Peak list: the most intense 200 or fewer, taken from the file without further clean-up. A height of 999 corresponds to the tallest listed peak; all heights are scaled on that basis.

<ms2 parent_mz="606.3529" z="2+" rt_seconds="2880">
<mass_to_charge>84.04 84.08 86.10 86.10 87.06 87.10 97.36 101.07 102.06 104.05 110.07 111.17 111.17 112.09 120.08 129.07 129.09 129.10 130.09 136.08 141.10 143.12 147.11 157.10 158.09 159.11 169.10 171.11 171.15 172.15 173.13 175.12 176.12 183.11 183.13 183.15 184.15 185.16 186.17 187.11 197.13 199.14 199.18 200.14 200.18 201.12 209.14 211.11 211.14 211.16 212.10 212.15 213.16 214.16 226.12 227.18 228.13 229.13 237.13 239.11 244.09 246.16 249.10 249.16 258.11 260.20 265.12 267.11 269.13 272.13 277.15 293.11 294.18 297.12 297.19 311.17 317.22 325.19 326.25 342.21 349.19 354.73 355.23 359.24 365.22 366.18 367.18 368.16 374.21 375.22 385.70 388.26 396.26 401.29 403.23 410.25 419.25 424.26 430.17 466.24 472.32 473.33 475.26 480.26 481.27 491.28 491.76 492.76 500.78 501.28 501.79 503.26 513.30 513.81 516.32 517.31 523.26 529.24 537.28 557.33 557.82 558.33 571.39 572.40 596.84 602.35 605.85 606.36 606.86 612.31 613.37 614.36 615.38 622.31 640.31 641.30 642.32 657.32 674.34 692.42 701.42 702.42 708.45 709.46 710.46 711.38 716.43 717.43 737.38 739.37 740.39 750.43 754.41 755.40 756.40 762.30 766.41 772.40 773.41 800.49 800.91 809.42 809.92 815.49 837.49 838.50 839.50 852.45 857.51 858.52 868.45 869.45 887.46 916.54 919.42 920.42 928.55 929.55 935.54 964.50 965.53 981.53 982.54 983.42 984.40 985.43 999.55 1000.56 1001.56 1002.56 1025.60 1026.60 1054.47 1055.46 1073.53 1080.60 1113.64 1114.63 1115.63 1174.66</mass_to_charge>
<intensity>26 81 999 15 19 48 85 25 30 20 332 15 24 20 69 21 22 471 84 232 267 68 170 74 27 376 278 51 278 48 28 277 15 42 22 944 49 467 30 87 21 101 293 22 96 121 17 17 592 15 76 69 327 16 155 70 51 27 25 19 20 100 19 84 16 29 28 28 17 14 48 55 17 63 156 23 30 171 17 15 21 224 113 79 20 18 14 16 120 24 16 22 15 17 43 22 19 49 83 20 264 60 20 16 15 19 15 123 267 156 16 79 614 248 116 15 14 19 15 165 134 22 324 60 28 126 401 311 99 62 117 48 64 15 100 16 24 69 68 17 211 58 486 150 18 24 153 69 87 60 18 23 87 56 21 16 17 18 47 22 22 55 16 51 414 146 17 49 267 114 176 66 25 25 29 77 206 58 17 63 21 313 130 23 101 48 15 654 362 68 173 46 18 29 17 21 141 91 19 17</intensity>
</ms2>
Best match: SVPAGVVVDQIK
Probability: 95%
Modified residues: none
Elemental formula: C54H94N14O17
Share of listed intensity explained: 28%
Cleavages seen: 9 of 11
Source protein: MiaB-like tRNA modifying enzyme (Pden_0396, A1AZ16)
Stretches of unproven order: S1-V2, V8-D9
What each peak is:
147.11,y1
260.20,y2
388.26,y3
602.35,y5
701.42,y6
800.49,y7
857.51,y8
928.55,y9
1025.60,y10
513.30,y10++
187.11,b2
129.10,y1-H2O
130.09,y1-NH3
342.21,y6-H2O++
169.10,b2-H2O
159.11,a2
606.36,precursor++
226.12,PAG internal
228.13,AGV internal
325.19,VPAG internal
424.26,PAGVV internal
84.04,immonium Q-NH3
84.08,immonium K-NH3
86.10,immonium L/I
101.07,immonium Q
87.10,immonium L/I 13C
513.81,y10++ 13C
606.86,precursor++ 13C
702.42,y6 13C
858.52,y8 13C
929.55,y9 13C
1026.60,y10 13C
Further peaks fit a co-eluting peptide: PLYEHVLIAR [z=2] - y1 175.12, b2 211.14, y2 246.16, y3 359.24, b3 374.21, y4 472.32, y5 571.39, b5 640.31, y6 708.45, b6 739.37, y7 837.49, y8 1000.56, y9 1113.64

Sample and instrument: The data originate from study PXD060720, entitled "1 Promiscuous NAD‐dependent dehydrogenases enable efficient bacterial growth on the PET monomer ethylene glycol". The sample was taken from Paracoccus denitrificans SD1. Experimental condition: material: cells. Protein cleavage by trypsin. Spectra were recorded on Orbitrap Exploris 480 using HCD fragmentation.